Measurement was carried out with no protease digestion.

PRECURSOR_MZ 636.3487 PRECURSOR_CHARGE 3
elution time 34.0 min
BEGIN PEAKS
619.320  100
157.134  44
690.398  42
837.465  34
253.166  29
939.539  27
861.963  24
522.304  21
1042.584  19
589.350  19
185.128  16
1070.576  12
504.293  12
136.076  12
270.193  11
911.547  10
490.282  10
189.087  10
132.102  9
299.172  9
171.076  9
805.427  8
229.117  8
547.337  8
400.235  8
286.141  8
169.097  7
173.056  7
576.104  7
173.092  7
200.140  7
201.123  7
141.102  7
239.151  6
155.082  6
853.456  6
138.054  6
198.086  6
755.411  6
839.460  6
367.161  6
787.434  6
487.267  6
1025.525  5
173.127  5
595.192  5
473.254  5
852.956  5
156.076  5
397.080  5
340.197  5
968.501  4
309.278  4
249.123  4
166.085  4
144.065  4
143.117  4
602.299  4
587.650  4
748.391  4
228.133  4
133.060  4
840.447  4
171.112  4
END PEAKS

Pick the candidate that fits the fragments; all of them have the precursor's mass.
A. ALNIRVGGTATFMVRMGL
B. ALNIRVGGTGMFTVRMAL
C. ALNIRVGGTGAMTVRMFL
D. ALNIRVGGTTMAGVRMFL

B
Totals of matched b and y ions: 7 for A, 15 for B, 8 for C and 6 for D.

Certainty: 0.99
Peak labels:
* 132.10 = y1
* 490.28 = y4
* 589.35 = y5
* 690.40 = y6
* 837.47 = y7
* 968.50 = y8
* 1025.53 = y9
* 748.39 = y14 2+
* 861.96 = y16 2+
* 185.13 = b2
* 299.17 = b3
* 939.54 = b10
* 1070.58 = b11
* 787.43 = b15 2+
* 852.96 = b16 2+
* 473.25 = y4-NH3
* 853.46 = y16-NH3 2+
* 157.13 = a2
* 911.55 = a10
* 1042.58 = a11
* 504.29 = int(FTVR)